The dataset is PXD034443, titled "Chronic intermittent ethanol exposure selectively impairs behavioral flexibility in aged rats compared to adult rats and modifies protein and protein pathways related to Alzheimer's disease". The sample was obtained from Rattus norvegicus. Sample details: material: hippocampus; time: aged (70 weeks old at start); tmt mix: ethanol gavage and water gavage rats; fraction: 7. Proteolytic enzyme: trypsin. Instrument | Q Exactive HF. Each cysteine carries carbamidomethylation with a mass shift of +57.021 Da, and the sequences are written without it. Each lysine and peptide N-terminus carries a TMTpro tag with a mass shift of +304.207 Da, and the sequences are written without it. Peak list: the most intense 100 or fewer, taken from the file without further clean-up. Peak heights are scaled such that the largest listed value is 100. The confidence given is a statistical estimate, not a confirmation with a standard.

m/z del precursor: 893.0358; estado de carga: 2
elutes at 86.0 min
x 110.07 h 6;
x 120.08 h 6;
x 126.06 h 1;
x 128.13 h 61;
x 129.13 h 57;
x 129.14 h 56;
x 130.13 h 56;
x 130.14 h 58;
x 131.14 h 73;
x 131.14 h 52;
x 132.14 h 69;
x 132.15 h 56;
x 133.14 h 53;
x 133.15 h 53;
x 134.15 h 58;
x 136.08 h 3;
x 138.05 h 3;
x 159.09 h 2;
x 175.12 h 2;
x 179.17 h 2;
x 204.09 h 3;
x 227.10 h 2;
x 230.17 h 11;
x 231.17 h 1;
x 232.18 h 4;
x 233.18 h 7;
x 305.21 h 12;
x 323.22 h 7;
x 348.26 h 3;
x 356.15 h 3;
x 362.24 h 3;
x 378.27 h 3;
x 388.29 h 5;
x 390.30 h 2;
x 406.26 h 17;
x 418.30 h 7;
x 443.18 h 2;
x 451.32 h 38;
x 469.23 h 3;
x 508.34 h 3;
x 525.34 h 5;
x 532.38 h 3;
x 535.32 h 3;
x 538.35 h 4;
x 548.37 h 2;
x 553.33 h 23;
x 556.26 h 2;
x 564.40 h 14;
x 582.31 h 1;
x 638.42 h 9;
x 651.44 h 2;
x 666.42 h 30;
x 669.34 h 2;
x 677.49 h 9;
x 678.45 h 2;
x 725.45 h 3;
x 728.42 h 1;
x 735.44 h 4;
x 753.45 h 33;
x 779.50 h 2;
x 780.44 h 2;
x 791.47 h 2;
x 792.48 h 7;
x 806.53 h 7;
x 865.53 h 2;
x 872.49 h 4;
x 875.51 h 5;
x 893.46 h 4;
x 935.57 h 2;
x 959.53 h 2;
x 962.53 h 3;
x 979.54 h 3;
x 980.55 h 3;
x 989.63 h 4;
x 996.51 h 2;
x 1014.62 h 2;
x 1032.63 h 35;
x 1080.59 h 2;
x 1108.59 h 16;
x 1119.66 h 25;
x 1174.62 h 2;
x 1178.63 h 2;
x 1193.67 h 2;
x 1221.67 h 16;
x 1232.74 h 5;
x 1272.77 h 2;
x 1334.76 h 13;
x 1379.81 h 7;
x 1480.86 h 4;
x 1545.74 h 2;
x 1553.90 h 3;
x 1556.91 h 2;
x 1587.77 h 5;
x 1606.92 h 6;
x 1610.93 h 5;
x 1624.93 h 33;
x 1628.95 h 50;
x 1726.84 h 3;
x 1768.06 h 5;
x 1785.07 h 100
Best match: TFISPEELIK (prob. 0.99)
Modified residues: only the fixed ones | Precursor mass error: -0.6 ppm | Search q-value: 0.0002 | Precursor neutral mass: 1784.057 Da | Residues the ladder does not order: none
What each peak is: {"120.08": "imm. F", "128.13": "reporter ion", "129.13": "reporter ion", "129.14": "reporter ion", "130.13": "reporter ion", "130.14": "reporter ion", "131.14": "reporter ion", "131.14": "reporter ion", "132.14": "reporter ion", "132.15": "reporter ion", "133.14": "reporter ion", "133.15": "reporter ion", "134.15": "reporter ion", "227.10": "internal-PE", "305.21": "whole tag", "356.15": "internal-PEE", "378.27": "a(1)", "406.26": "b(1)", "443.18": "internal-SPEE", "451.32": "y(1)", "469.23": "internal-PEEL", "525.34": "a(2)", "535.32": "b(2)-H2O", "553.33": "b(2)", "564.40": "y(2)", "582.31": "internal-PEELI", "638.42": "a(3)", "666.42": "b(3)", "677.49": "y(3)", "725.45": "a(4)", "735.44": "b(4)-H2O", "753.45": "b(4)", "806.53": "y(4)", "935.57": "y(5)", "979.54": "b(6)", "980.55": "b(6) isotope", "1014.62": "y(6)-H2O", "1032.63": "y(6)", "1080.59": "a(7)", "1108.59": "b(7)", "1119.66": "y(7)", "1193.67": "a(8)", "1221.67": "b(8)", "1232.74": "y(8)", "1334.76": "b(9)", "1379.81": "y(9)", "1785.07": "precursor"}